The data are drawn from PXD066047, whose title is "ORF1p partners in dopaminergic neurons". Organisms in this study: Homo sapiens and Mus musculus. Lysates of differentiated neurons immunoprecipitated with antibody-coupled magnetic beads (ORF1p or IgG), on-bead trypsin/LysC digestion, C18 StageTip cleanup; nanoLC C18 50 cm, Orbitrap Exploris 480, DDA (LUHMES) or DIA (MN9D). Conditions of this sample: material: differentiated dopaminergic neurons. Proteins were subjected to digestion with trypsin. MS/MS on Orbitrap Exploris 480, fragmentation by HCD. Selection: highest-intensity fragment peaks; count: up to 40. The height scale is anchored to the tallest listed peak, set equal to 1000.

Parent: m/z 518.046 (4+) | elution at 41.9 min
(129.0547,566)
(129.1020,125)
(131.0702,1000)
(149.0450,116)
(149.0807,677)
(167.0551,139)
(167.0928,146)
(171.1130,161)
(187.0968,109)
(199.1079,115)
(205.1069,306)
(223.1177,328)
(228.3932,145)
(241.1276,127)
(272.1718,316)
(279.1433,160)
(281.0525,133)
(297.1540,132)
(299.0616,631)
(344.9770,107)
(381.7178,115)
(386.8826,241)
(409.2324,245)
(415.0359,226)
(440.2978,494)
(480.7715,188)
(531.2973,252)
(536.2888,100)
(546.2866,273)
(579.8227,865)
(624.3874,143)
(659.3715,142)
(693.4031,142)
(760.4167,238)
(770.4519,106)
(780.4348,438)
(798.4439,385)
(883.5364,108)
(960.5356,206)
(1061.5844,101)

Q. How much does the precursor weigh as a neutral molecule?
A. With 1.00728 as the proton mass, (m/z − 1.00728) × 4 = 2068.155 Da.

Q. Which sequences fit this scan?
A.
  RVIAPSSSLPTSLTIHHPR (prob. 99%)

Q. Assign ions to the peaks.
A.
  171.1130 int PT-CO
  199.1079 int PT
  272.1718 y2
  386.8826 y10(3+)
  409.2324 y3
  440.2978 b4
  480.7715 y8(2+)
  531.2973 y9(2+)
  546.2866 y4
  579.8227 y10(2+)
  624.3874 b6
  659.3715 y5
  693.4031 b7-H2O
  760.4167 y6
  770.4519 a8
  780.4348 b8-H2O
  798.4439 b8
  960.5356 y8
  1061.5844 y9

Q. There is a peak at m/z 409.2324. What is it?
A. The annotation at m/z 409.2324 is y3, which stands for the last 3 residues (HPR), charge 1+.

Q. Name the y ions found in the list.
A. y2, y3, y4, y5, y6, y8, y9 and y10.